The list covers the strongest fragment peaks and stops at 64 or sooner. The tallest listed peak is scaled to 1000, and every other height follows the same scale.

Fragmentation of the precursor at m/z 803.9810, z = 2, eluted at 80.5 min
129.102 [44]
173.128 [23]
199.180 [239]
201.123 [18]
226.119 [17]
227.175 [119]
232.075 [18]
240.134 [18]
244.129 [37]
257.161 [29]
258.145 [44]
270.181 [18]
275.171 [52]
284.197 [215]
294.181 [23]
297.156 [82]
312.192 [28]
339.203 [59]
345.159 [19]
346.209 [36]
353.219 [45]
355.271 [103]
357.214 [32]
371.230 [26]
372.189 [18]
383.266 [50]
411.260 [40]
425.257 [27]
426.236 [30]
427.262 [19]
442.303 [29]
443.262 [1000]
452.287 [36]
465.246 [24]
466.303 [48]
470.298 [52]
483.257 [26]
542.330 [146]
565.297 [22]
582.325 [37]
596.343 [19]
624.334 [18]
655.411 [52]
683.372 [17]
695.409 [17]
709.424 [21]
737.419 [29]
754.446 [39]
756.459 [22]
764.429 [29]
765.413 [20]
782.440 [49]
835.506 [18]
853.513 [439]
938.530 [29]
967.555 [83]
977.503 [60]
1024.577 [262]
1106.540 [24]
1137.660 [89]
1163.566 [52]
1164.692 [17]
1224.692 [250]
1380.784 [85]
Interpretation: LIGVSLGNPTLVPAQK (0.99)
Modified residues: none
Formula: C73H127N19O21
Calculated monoisotopic mass: 1605.9454 Da
Mass error: +1.3 ppm
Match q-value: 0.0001
Taxon: Pisum sativum
Precursor neutral mass: 1605.947 Da
Peak labels: y4 at 443.262, y8 at 853.513, y10 at 1024.577, y12 at 1224.692, a2 at 199.180, b3 at 284.197, y5 at 542.330, b2 at 227.175, a4 at 355.271, y11 at 1137.660, y14 at 1380.784, y9 at 967.555, internal PAQ at 297.156, b5 at 470.298, y6 at 655.411, y2 at 275.171, b4 at 383.266, y2-NH3 at 258.145, y1-H2O at 129.102, internal PTLV at 411.260, b8 at 754.446, internal GVS at 244.129, b5-H2O at 452.287, y3 at 346.209, internal IGVS at 357.214, y4-NH3 at 426.236, y2-H2O at 257.161, a5 at 442.303, b8-NH3 at 737.419, internal PTL at 312.192, internal PTL-H2O at 294.181, internal SL-CO at 173.128, y7 at 756.459, y8(2+) at 427.262, internal IGV at 270.181, internal SL at 201.123, internal SLGN at 372.189, y8-H2O at 835.506, b12 at 1164.692, internal GVS-H2O at 226.119

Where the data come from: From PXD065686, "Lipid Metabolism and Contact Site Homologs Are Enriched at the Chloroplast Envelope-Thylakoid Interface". Taxonomy: Lathyrus oleraceus. Sample details: material: chloroplast membrane fraction; extract: sucrose gradient membrane fraction, in-gel tryptic digest. Enzyme: trypsin. The instrument used was Orbitrap Eclipse.